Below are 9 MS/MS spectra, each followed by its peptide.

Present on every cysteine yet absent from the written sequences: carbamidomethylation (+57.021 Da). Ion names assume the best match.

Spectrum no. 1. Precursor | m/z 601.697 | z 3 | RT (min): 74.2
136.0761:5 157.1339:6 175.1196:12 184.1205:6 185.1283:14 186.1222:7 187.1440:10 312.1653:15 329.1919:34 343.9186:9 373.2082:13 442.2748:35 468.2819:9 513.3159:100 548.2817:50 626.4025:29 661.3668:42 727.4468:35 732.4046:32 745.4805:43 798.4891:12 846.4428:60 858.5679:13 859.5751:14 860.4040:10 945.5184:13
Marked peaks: 187.1440 y3++, 745.4805 y7, 858.5679 y8, 548.2817 b4, 661.3668 b5, 732.4046 b6, 846.4428 b7, 945.5184 b8, 157.1339 IA-CO internal, 185.1283 IA internal, 373.2082 TSLA internal, 136.0761 immonium Y, 859.5751 y8 13C
Top candidate: RLYDIANVLTSLALIK - 0.90
Explained intensity: 50%; Source protein: Transcription factor E2F7 (E2F7, Q96AV8); Species: Homo sapiens

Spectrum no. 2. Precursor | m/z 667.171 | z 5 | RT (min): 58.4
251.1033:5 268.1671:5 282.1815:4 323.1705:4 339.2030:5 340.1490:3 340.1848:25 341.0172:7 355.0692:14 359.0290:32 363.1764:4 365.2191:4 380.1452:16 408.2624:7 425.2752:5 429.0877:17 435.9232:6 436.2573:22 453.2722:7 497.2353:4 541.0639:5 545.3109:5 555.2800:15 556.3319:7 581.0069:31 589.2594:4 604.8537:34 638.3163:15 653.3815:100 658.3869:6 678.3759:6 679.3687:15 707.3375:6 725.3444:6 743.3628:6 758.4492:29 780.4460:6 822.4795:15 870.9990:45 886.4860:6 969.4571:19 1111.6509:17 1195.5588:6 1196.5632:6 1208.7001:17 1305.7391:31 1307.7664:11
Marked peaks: 545.3109 y5, 658.3869 y6, 1111.6509 y10, 556.3319 y10++, 1208.7001 y11, 604.8537 y11++, 653.3815 y12++, 435.9232 y12+++, 758.4492 y14++, 822.4795 y16++, 870.9990 y17++, 581.0069 y17+++, 268.1671 b3, 282.1815 PLA internal, 323.1705 PGAP internal, 339.2030 LPGA internal, 340.1848 PEL internal, 436.2573 PGAPL internal, 453.2722 PELL internal, 555.2800 PLATGD internal, 679.3687 PEPELL internal
Top candidate: GIPLATGDTSPEPELLPGAPLPPPKEVINGNIK - 0.90
Explained intensity: 62%; Source protein: Eukaryotic translation initiation factor 3 subunit G (EIF3G, O75821); Species: Homo sapiens

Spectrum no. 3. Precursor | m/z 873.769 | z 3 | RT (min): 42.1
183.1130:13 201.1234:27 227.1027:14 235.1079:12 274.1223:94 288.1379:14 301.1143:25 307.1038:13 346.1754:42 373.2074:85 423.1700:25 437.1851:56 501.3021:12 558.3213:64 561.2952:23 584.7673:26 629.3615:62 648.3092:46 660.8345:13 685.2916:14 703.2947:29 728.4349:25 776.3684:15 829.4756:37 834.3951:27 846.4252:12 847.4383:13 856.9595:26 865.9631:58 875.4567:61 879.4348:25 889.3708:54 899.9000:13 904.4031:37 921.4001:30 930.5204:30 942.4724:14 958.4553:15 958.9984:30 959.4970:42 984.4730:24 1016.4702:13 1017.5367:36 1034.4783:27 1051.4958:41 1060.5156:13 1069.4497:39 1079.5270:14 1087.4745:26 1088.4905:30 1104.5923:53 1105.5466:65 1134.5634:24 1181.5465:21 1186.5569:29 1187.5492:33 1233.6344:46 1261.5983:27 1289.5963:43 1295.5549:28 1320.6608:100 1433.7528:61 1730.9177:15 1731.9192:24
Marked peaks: 373.2074 y3, 501.3021 y4, 558.3213 y5, 629.3615 y6, 728.4349 y7, 829.4756 y8, 930.5204 y9, 1104.5923 y11, 1233.6344 y12, 1320.6608 y13, 660.8345 y13++, 1433.7528 y14, 1730.9177 y17, 865.9631 y17++, 958.9984 y18++, 703.2947 b8, 889.3708 b9, 1087.4745 b11, 1186.5569 b12, 856.9595 y17-H2O++, 685.2916 b8-H2O, 1069.4497 b11-H2O, 183.1130 TV-H2O internal, 201.1234 TV internal, 227.1027 PE internal, 301.1143 GAGD internal, 959.4970 y18++ 13C, 1731.9192 y17 13C
Top candidate: VGAGDTSDWPTVLSESSTTVAGKPEK - 0.99
Explained intensity: 50%; Source protein: Spindlin interactor and repressor of chromatin-binding protein (SPINDOC, Q9BUA3); Species: Homo sapiens

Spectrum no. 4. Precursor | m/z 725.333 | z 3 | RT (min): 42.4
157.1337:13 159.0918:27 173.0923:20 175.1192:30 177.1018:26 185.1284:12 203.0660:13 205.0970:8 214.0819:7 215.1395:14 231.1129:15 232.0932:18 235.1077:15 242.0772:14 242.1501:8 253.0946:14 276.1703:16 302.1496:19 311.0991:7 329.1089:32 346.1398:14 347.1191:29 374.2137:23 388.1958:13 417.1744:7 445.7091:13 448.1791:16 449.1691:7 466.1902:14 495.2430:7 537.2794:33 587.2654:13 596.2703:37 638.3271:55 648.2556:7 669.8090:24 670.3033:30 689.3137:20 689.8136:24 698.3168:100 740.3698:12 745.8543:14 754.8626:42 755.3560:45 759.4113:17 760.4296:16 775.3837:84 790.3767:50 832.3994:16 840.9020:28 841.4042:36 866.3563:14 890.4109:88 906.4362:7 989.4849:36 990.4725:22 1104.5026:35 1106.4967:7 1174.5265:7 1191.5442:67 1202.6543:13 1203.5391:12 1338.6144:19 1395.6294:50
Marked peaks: 175.1192 y1, 374.2137 y3, 537.2794 y4, 638.3271 y5, 775.3837 y6, 388.1958 y6++, 890.4109 y7, 445.7091 y7++, 989.4849 y8, 495.2430 y8++, 1104.5026 y9, 1191.5442 y10, 596.2703 y10++, 1338.6144 y11, 669.8090 y11++, 1395.6294 y12, 698.3168 y12++, 754.8626 y13++, 790.3767 y14++, 840.9020 y15++, 232.0932 b3, 347.1191 b4, 1174.5265 y10-NH3, 587.2654 y10-H2O++, 689.3137 y12-H2O++, 689.8136 y12-NH3++, 745.8543 y13-H2O++, 832.3994 y15-NH3++, 214.0819 b3-H2O, 329.1089 b4-H2O, 648.2556 b7-H2O, 157.1337 AL-CO internal, 173.0923 TA internal, 177.1018 GF-CO internal, 185.1284 AL internal, 203.0660 SD internal, 205.0970 GF internal, 235.1077 FS internal, 242.1501 ALG internal, 253.0946 DH internal, 841.4042 y15++ 13C
Top candidate: SGSDFTALGFSDVDHTYAQR - 0.99
Explained intensity: 76%; Source protein: Muskelin (MKLN1, Q9UL63); Species: Homo sapiens

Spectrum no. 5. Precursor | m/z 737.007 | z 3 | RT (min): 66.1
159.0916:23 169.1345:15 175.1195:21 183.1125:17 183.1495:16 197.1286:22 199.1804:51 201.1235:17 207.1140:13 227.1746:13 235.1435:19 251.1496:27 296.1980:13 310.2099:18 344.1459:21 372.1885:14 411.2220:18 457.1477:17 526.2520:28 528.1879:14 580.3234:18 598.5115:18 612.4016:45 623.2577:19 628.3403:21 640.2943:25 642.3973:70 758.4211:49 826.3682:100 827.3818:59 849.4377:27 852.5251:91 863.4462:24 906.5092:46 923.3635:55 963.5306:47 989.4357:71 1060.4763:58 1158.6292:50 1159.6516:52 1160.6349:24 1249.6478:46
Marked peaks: 411.2220 y3, 526.2520 y4, 640.2943 y5, 826.3682 y6, 989.4357 y7, 1060.4763 y8, 923.3635 b8, 235.1435 a2, 159.0916 immonium W
Top candidate: VYDEEATDLLAYWNDTYK - 0.90
Explained intensity: 28%; Source protein: Protein phosphatase Slingshot homolog 2 (SSH2, Q76I76); Species: Homo sapiens

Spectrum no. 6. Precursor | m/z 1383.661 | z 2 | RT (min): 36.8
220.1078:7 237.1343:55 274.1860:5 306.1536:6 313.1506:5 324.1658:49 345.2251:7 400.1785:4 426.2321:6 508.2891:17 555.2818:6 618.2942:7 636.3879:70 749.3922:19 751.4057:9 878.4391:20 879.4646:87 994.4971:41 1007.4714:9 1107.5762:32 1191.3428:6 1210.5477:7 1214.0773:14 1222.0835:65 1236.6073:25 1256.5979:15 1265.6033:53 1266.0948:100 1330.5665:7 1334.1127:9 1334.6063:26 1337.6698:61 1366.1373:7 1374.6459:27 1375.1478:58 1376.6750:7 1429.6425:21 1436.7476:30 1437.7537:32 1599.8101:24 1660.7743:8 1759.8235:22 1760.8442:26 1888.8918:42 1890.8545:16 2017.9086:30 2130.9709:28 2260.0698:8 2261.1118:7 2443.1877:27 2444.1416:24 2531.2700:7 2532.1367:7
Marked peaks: 274.1860 y2, 345.2251 y3, 508.2891 y4, 636.3879 y5, 751.4057 y6, 879.4646 y7, 994.4971 y8, 1107.5762 y9, 1236.6073 y10, 1337.6698 y11, 1436.7476 y12, 1599.8101 y13, 1759.8235 y14, 1888.8918 y15, 2017.9086 y16, 2443.1877 y21, 1222.0835 y21++, 1265.6033 y22++, 1334.1127 y23++, 237.1343 b2, 324.1658 b3, 749.3922 b8, 878.4391 b9, 1007.4714 b10, 1330.5665 b12, 1429.6425 b13, 2130.9709 b19, 1256.5979 y22-H2O++, 306.1536 b3-H2O, 618.2942 b7-H2O, 1374.6459 p-H2O++, 1375.1478 p-NH3++, 313.1506 PSGA internal, 426.2321 PSGAL internal, 1266.0948 y22++ 13C, 1334.6063 y23++ 13C, 1437.7537 y12 13C
Top candidate: VHSPSGALEECYVTEIDQDKYAVR - 0.99
Explained intensity: 88%; Source protein: Filamin-A (FLNA, P21333); Species: Homo sapiens

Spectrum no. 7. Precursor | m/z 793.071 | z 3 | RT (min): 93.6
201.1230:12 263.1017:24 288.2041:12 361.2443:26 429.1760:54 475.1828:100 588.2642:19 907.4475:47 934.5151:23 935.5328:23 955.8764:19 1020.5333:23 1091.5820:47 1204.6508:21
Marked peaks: 361.2443 y3, 907.4475 y8, 1020.5333 y9, 1091.5820 y10, 1204.6508 y11, 475.1828 b4, 588.2642 b5, 201.1230 TV internal, 263.1017 FD internal
Top candidate: (pyro)-QTFDLADAQTVLALSECAVTLK - 0.90
Explained intensity: 71%; Source protein: Exportin-T (XPOT, O43592); Species: Homo sapiens

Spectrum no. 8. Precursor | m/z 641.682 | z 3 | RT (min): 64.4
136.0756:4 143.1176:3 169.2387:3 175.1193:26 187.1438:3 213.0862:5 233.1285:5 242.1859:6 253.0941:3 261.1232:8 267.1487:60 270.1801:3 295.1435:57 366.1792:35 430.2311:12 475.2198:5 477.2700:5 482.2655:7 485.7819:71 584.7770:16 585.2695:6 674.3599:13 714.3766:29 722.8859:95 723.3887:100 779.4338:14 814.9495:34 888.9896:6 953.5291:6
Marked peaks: 175.1193 y1, 485.7819 y7++, 674.3599 y10++, 722.8859 y11++, 779.4338 y12++, 814.9495 y13++, 295.1435 b2, 366.1792 b3, 953.5291 y7-NH3, 477.2700 y7-NH3++, 714.3766 y11-NH3++, 267.1487 a2, 233.1285 PY-CO internal, 253.0941 DH internal, 261.1232 PY internal, 475.2198 PYVD internal, 136.0756 immonium Y, 723.3887 y11++ 13C
Top candidate: FFALPYVDHFLRLER - 0.90
Explained intensity: 89%; Source protein: Large ribosomal subunit protein uL29m (MRPL47, Q9HD33); Species: Homo sapiens

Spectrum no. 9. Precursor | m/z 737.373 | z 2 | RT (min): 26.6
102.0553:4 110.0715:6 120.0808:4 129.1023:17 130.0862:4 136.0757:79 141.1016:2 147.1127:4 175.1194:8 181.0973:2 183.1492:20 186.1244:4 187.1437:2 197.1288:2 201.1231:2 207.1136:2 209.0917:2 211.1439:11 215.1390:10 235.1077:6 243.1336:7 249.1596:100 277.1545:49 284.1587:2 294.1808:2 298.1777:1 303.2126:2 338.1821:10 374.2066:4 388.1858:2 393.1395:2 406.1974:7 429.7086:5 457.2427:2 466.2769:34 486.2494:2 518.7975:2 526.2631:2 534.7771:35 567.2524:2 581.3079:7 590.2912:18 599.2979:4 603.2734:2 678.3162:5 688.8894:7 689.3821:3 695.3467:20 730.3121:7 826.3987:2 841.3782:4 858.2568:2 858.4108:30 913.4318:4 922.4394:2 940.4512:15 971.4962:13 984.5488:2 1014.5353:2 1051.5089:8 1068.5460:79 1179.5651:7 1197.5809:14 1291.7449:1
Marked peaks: 147.1127 y1, 303.2126 y2, 466.2769 y3, 581.3079 y4, 695.3467 y5, 858.4108 y6, 429.7086 y6++, 971.4962 y7, 486.2494 y7++, 1068.5460 y8, 534.7771 y8++, 1197.5809 y9, 599.2979 y9++, 277.1545 b2, 406.1974 b3, 129.1023 y1-H2O, 130.0862 y1-NH3, 678.3162 y5-NH3, 841.3782 y6-NH3, 526.2631 y8-NH3++, 590.2912 y9-H2O++, 388.1858 b3-H2O, 249.1596 a2, 183.1492 PL-CO internal, 211.1439 PL internal, 215.1390 LE-CO internal, 243.1336 LE internal, 374.2066 PLY internal, 393.1395 YND internal, 603.2734 PLYND internal, 102.0553 immonium E, 136.0757 immonium Y
Top candidate: YLEPLYNDYRK - 0.99
Explained intensity: 83%; Source protein: Pre-mRNA-splicing factor 38A (PRPF38A, Q8NAV1); Species: Homo sapiens

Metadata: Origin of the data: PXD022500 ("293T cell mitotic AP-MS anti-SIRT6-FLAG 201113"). Taxonomy: Homo sapiens. Sample details: strain: HEK293T; material: cells; treatment: paclitaxel (mitotic arrest); time: mitosis; medium: DMEM with 10% fetal bovine serum; extract: anti-FLAG immunoprecipitation, in-gel digest. Digestion protease: trypsin. Run on Q Exactive HF, fragmented with HCD.